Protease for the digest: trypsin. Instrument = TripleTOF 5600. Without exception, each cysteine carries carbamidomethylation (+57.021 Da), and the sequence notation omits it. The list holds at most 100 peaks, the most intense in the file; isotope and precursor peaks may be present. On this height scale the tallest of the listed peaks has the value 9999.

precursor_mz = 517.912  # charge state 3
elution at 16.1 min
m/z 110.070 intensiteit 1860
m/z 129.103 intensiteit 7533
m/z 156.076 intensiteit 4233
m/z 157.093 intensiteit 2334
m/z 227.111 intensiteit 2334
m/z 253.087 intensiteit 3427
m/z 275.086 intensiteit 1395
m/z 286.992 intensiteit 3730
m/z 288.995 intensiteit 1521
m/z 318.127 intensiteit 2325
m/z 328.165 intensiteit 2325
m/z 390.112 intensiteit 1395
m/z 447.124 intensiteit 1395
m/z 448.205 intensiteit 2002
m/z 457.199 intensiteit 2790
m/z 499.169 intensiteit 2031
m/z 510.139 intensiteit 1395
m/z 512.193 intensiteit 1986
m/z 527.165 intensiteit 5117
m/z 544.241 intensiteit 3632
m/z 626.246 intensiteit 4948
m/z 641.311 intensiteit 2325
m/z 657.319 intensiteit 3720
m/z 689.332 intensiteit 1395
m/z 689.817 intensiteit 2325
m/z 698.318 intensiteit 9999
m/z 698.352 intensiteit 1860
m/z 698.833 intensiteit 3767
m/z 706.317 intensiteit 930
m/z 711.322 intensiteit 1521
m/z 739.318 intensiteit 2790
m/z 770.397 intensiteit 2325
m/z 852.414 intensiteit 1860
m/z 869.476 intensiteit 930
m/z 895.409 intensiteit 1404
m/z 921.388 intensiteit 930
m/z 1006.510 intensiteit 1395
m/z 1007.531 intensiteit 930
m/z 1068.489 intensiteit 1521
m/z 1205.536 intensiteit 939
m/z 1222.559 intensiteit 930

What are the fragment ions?
698.318 [y12²⁺], 129.103 [a2], 527.165 [NCDH internal], 156.076 [y1], 698.833 [b13²⁺], 657.319 [y6], 544.241 [y5], 457.199 [y4], 227.111 [y2], 318.127 [SET internal], 328.165 [y3], 641.311 [y11²⁺], 689.817 [b13-H2O²⁺], 770.397 [y7], 448.205 [b8²⁺], 512.193 [CDHV internal], 110.070 [immonium H], 895.409 [b8], 1006.510 [y9], 869.476 [y8]

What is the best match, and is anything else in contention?
GVNCDHVLISETAH
ID confidence: 0.99
Could also be: none

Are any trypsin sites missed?
Count: 0.

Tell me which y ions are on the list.
y1, y2, y3, y4, y5, y6, y7, y8, y9, y11 and y12.

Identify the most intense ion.
m/z 698.318 is identified as y12²⁺, representing the last 12 residues (NCDHVLISETAH), charge 2+.

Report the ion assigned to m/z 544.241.
Assignment for m/z 544.241: y5, i.e. the last 5 residues (SETAH), charge 1+.